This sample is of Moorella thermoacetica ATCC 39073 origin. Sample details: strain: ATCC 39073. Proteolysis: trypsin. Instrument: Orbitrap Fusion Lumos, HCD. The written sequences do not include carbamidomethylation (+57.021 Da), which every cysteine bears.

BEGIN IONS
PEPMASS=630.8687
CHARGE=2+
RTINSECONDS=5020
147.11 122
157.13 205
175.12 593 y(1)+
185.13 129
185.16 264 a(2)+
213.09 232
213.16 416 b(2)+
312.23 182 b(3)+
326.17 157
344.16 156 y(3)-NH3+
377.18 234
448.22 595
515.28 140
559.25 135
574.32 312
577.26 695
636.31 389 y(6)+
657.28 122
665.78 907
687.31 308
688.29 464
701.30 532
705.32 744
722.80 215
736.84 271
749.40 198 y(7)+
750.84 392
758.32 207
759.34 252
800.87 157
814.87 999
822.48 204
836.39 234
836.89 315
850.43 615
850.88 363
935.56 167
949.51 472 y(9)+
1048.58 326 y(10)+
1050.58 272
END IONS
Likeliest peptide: VLVVTIGAFGER 90%
Modified residues: none; Precursor error: -0.7 ppm; Order not fixed by the main ion series: V1-L2, V4-T5, G7-E11